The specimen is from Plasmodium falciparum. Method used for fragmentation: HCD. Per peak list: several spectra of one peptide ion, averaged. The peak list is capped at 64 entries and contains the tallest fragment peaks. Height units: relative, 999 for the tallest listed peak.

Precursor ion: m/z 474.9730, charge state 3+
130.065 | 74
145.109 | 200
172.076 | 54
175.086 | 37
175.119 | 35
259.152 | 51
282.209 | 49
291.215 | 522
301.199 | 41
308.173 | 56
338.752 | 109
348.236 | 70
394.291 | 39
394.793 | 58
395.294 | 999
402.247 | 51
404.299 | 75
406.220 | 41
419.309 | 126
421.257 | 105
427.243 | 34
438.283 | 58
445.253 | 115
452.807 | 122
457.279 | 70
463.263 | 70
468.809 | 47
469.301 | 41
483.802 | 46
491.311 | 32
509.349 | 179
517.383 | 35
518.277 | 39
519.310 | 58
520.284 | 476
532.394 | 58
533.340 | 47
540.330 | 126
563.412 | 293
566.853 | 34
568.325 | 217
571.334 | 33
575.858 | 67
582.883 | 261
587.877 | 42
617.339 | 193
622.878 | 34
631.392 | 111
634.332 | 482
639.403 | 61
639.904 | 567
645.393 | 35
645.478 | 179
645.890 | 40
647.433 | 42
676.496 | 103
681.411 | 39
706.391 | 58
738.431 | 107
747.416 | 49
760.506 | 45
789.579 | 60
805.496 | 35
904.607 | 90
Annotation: [(291.215, "y1 +K(itraq4)"), (563.412, "y2 +K(itraq4)"), (282.209, "y2²⁺"), (676.496, "y3 +I"), (338.752, "y3²⁺"), (789.579, "y4 +L"), (395.294, "y4²⁺"), (904.607, "y5 +D"), (452.807, "y5²⁺"), (509.349, "y6²⁺ +L"), (582.883, "y7²⁺ +F"), (259.152, "b1 +(itraq4)-N"), (406.220, "b2 +F"), (634.332, "b4 +LD"), (747.416, "b5 +L"), (566.853, "b7²⁺ +IK(itraq4)"), (491.311, "a3"), (469.301, "precursor-NH3³⁺"), (145.109, "tag ion")]
Shortlist:
1. (itraq4)-NFLDLIK(itraq4)K(itraq4)	99%
Formula: C59[13C]9H115N14[15N]3O15
Calculated mass: 1421.8972 Da
Species: Plasmodium falciparum
Residues whose order the peaks leave open: none